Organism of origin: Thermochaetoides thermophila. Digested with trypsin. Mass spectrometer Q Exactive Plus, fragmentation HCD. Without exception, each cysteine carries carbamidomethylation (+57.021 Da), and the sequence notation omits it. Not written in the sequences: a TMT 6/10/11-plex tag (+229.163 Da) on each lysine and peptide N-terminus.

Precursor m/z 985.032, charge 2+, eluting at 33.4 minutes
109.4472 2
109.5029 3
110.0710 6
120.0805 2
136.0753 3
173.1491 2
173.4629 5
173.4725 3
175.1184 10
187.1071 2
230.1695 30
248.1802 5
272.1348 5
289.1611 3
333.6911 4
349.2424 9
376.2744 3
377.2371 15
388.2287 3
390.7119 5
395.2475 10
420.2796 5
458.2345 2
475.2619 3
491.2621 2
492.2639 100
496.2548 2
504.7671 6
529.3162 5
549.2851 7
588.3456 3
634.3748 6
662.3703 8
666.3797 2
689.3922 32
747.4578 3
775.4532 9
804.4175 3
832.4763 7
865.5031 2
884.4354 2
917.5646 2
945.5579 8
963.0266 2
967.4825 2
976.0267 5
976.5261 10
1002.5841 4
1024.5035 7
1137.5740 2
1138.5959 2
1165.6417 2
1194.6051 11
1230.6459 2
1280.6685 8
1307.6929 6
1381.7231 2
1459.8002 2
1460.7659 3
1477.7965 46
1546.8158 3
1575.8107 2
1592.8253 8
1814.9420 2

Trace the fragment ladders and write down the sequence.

The precursor ion at m/z 985.032 carries charge 2+, so its neutral mass is 1968.049 Da.

y series, read from the C-terminus, beginning at water plus a proton (19.018):
y1 175.1184: +156.1006 = R
y2 289.1611: +114.0427 = N
y3 388.2287: +99.0676 = V
y4 475.2619: +87.0332 = S
y5 588.3456: +113.0837 = L/I
y6 689.3922: +101.0466 = T
y7 804.4175: +115.0253 = D
y8 967.4825: +163.0650 = Y
y9 1024.5035: +57.0210 = G
y11 1194.6051: +170.1016 = a gap consistent with A + V, or G + L/I
y12 1307.6929: +113.0878 = L/I
y14 1477.7965: +170.1036 = a gap consistent with A + V, or G + L/I
y15 1592.8253: +115.0288 = D
MH+ minus the last y ion: 376.23 = F with the terminal +229.16

The b ions, taken from the N-terminus, build up from a proton (1.007):
b1 377.2371: +376.2298 = F with the terminal +229.16
b2 492.2639: +115.0268 = D
b3 549.2851: +57.0212 = G
b4 662.3703: +113.0852 = L/I
b5 775.4532: +113.0829 = L/I
b6 832.4763: +57.0231 = G
b7 945.5579: +113.0816 = L/I
b8 1002.5841: +57.0262 = G
b9 1165.6417: +163.0576 = Y
b10 1280.6685: +115.0268 = D
b11 1381.7231: +101.0546 = T

It matches FDGILGLGYDTISVNR, which is 1968.052 Da by calculation. Note that the steps do not separate L from I.

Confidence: very strong
Peak annotations:
120.0805 immonium F
136.0753 immonium Y
175.1184 y1
187.1071 int SV
230.1695 cleaved tag
272.1348 y2-NH3
289.1611 y2
349.2424 a1
377.2371 b1
388.2287 y3
458.2345 y4-NH3
475.2619 y4
492.2639 b2
549.2851 b3
588.3456 y5
634.3748 a4
662.3703 b4
689.3922 y6
747.4578 a5
775.4532 b5
804.4175 y7
832.4763 b6
917.5646 a7
945.5579 b7
967.4825 y8
976.0267 precursor-H2O++
976.5261 precursor-NH3++
1002.5841 b8
1024.5035 y9
1165.6417 b9
1194.6051 y11
1280.6685 b10
1307.6929 y12
1381.7231 b11
1460.7659 y14-NH3
1477.7965 y14
1575.8107 y15-NH3
1592.8253 y15